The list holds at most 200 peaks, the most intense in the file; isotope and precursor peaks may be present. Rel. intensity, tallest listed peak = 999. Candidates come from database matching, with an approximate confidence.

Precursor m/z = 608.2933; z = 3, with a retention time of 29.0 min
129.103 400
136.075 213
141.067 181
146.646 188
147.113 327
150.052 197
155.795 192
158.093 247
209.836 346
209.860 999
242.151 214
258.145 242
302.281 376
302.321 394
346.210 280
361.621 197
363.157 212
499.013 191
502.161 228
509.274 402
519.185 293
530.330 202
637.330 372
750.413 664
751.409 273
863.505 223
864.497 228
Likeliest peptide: GGEM(+15.99)QPESQIIQYAQK
Assignment confidence: probable, 90%
Modified residues: oxidation on M4; Precursor mass error: +0.7 ppm; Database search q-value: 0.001; Residues the ladder does not order: G1-Q5, P6-Q9, A14-Q15
Annotation: 750.413 (y6), 509.274 (y4), 129.103 (y1-H2O), 637.330 (y5), 147.113 (y1), 519.185 (b5), 346.210 (y3), 258.145 (y2-NH3), 502.161 (b5-NH3), 863.505 (y7), 242.151 (int. QI), 136.075 (imm. Y)

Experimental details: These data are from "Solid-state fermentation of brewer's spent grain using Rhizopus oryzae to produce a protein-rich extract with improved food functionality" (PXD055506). Species listed for the study: Hordeum vulgare and Rhizopus arrhizus. Recorded for this sample: treatment: solid-state fermentation with Rhizopus oryzae; material: brewer's spent grain. Digestion enzyme: trypsin. Acquisition: HCD on Q Exactive HF.